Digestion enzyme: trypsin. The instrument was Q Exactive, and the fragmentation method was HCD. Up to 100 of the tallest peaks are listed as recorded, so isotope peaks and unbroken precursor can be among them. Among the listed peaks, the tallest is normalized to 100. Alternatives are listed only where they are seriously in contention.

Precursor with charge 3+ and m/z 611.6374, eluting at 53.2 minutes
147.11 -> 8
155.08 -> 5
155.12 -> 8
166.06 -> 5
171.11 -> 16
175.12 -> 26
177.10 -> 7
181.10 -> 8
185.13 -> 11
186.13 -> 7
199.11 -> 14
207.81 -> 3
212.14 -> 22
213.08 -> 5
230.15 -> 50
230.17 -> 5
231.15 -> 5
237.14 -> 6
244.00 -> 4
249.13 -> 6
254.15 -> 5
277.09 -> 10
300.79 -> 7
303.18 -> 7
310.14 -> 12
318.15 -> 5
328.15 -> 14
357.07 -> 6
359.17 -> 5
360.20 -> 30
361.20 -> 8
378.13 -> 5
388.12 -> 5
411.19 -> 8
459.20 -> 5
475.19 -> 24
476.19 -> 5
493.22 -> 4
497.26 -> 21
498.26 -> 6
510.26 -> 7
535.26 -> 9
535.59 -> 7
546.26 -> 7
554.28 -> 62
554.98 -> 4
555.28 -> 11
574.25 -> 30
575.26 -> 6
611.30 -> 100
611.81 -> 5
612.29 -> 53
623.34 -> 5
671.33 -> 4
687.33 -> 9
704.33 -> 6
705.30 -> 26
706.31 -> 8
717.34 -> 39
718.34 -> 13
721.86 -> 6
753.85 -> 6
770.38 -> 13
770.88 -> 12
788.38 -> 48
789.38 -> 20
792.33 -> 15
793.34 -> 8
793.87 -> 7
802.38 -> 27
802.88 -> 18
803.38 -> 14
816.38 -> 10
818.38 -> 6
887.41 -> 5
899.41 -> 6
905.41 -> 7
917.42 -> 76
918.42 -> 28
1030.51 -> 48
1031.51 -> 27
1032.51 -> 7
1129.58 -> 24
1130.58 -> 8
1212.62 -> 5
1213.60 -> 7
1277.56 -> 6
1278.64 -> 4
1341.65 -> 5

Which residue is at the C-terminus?
Arginine, written R.

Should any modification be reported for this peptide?
Yes, list oxidation on M6.

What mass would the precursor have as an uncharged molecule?
Neutral mass: 1831.890 Da; formula: (m/z − 1.00728) × 3.

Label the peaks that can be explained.
917.42 y8+; 554.28 y5+; 230.15 b2+; 788.38 y7+; 1030.51 y9+; 717.34 y6+; 574.25 internal PTEM[Oxidation]V; 360.20 y3+; 918.42 y8+ isotope; 802.38 y14++; 1031.51 y9+ isotope; 175.12 y1+; 475.19 internal PTEM[Oxidation]; 1129.58 y10+; 212.14 b2-H2O+; 497.26 y4+; 789.38 y7+ isotope; 171.11 internal PT-CO; 328.15 internal PTE; 199.11 internal PT; 718.34 y6+ isotope; 770.38 y14-CH4SO++; 310.14 internal PTE-H2O; 770.88 y14-CH4SO++ isotope; 555.28 y5+ isotope; 277.09 internal EM[Oxidation]; 535.26 y14+++; 361.20 y3+ isotope; 1130.58 y10+ isotope; 181.10 internal PT-H2O; 793.87 y14-NH3++; 535.59 y14+++ isotope; 1032.51 y9+ 2nd isotope; 303.18 y2+; 575.26 internal PTEM[Oxidation]V isotope; 753.85 y13++; 899.41 y8-H2O+; 249.13 y4++; 704.33 b6+; 1341.65 y12-CH4SO+; 1212.62 y11-CH4SO+; 476.19 internal PTEM[Oxidation] isotope; 378.13 internal TEM[Oxidation]; 359.17 y6++; 231.15 b2+ isotope

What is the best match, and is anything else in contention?
TKPTEM[Oxidation]VIEAYGHGQR
Est. probability: 0.99